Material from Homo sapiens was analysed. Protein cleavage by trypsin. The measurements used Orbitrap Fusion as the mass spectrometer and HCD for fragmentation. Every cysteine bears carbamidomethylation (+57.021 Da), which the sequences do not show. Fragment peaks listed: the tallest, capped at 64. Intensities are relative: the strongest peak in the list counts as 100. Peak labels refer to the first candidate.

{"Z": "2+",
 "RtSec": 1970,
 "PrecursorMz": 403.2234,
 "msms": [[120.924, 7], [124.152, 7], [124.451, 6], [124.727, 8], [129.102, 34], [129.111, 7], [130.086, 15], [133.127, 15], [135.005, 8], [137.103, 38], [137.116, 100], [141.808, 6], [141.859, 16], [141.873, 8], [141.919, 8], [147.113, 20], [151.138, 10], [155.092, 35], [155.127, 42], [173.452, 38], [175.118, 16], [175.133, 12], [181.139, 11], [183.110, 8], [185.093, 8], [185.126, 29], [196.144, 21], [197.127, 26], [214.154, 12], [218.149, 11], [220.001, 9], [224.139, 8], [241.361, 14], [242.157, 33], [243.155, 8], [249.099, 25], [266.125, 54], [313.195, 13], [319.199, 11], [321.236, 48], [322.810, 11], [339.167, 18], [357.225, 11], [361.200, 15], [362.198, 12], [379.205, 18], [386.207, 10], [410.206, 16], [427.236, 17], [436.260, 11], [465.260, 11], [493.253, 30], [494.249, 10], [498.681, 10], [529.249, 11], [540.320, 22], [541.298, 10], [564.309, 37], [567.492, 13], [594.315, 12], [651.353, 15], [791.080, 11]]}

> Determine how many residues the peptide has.
Its length is 7 residues.

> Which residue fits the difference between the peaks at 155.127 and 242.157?
The residue mass of serine (S) is 87.032, which matches the gap of 87.030.

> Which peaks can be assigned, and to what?
155.127 = y1 +K[Label:13C(6)15N(2)]; 242.157 = y2 +S; 313.195 = y3 +A; 427.236 = y4 +N; 540.320 = y5 +L; 266.125 = b2 +HQ; 379.205 = b3 +L; 493.253 = b4 +N; 137.116 = y1-H2O; 410.206 = y4-NH3; 651.353 = y6-NH3; 249.099 = b2-NH3; 361.200 = b3-H2O

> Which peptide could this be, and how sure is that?
1. HQLNASK[Label:13C(6)15N(2)] (confidence 0.99)

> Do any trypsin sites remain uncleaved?
No missed sites.

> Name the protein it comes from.
G patch domain-containing protein 1 (GPATCH1, Q9BRR8), residues 411 to 417.

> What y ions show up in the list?
y1, y2, y3, y4 and y5.

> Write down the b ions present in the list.
b2, b3 and b4.